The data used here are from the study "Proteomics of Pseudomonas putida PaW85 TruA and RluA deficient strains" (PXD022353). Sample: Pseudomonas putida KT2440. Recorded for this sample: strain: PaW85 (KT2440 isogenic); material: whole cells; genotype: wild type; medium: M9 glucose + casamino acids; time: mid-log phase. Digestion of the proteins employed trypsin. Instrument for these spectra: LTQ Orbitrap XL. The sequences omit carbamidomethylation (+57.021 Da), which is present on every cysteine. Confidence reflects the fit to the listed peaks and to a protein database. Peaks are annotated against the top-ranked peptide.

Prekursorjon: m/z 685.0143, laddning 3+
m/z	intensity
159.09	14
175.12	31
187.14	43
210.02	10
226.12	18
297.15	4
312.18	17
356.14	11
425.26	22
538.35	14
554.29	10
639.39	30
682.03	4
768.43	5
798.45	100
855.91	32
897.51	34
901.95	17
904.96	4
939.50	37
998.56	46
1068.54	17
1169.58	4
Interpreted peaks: y1 at 175.12, y2 at 312.18, y3 at 425.26, y4 at 538.35, y5 at 639.39, y6 at 768.43, y8 at 939.50, y9 at 1068.54, y10 at 1169.58, y14 2+ at 855.91, a2 at 187.14, internal PEE at 356.14, W immonium at 159.09
Plausible peptides:
  TLKPEEWTEGNETLLHR | 99%
Modified residues: none
Elemental formula: C90H141N25O30
Monoisotopic mass: 2052.0276 Da
Cleavages seen: 10 of 16
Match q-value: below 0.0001
Protein: 33 kDa chaperonin (hslO, Q88R81)
Observed mass: 2052.021 Da
Residues whose order the peaks leave open: T1-K3, P4-W7, G10-N11